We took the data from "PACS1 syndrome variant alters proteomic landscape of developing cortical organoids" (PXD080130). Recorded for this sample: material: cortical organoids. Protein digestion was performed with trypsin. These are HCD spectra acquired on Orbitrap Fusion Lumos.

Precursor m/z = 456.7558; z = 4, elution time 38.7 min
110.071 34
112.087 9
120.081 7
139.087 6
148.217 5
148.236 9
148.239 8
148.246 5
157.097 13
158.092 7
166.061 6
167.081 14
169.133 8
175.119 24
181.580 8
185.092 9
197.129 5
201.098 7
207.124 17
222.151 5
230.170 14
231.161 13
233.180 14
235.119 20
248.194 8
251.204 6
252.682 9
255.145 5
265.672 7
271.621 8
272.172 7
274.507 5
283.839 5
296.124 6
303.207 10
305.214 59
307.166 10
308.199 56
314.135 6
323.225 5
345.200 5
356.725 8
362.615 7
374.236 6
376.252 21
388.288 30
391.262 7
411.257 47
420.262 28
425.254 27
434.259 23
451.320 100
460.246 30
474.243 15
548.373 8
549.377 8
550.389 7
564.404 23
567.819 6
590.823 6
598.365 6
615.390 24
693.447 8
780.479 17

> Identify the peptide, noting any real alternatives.
(tmtpro)-RAT(ph)PHPSELK(tmtpro)
Estimated probability: 99%

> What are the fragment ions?
| m/z | ion |
|---|---|
| 451.320 | y1 |
| 305.214 | intact tag |
| 308.199 | b3-98(2+) |
| 110.071 | imm. H |
| 425.254 | b5-98(2+) |
| 615.390 | b3-98 |
| 564.404 | y2 |
| 780.479 | y4 |
| 474.243 | b5(2+) |
| 231.161 | b1(2+) |
| 112.087 | imm. R-17 |
| 356.725 | b4-98(2+) |
| 693.447 | y3 |
| 296.124 | internal PSE-18 |
| 314.135 | internal PSE |